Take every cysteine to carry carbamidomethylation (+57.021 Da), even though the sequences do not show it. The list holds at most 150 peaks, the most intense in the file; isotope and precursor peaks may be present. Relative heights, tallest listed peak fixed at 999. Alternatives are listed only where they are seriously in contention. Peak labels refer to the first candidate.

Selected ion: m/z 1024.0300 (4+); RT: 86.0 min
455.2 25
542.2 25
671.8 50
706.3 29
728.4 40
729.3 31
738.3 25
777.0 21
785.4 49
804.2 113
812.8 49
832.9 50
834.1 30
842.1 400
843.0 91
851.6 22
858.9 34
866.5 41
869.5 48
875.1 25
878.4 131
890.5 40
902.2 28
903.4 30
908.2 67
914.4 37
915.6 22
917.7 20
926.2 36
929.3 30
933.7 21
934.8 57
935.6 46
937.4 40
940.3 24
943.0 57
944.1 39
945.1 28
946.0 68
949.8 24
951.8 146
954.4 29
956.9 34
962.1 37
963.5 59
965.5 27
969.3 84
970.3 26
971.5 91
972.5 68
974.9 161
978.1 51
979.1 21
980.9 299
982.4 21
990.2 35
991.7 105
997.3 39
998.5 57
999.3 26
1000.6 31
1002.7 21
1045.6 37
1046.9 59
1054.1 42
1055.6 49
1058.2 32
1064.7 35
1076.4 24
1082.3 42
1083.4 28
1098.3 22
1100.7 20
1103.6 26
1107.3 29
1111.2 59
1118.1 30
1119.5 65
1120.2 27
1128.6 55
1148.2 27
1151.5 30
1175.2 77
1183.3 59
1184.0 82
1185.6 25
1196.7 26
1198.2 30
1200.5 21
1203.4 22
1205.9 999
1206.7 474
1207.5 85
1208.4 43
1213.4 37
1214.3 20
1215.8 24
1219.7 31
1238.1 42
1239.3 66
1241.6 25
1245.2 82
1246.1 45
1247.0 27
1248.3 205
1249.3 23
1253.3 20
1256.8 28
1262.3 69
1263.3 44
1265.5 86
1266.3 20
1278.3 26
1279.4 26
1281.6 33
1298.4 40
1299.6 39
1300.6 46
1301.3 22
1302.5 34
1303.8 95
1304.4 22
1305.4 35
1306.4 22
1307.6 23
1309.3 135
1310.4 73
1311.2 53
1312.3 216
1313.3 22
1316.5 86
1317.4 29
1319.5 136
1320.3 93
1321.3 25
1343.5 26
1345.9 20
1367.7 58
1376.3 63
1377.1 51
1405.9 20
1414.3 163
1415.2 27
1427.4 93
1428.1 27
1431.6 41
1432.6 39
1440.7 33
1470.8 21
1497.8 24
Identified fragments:
m/z 1205.9: y21++
m/z 804.2: y21+++
m/z 1319.5: y23++ +NL
m/z 969.3: b9
m/z 842.1: b15++ or y22+++
m/z 970.3: b9 isotope
Possible identities:
1) HLEGMSDQAIMELNLPTGIPIVYELDQNLKPTKPMR selected as M+1, doubtful, 20%
2) HLEGMSDQAIMELN[Deamidated]LPTGIPIVYELDQNLKPTKPMR, doubtful, 10%
Measured neutral mass: 4092.091 Da (M+1 peak)

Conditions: Enzyme used for proteolysis: trypsin. Fragmentation: CID. The fragment scans are low resolution (about ±0.5 m/z).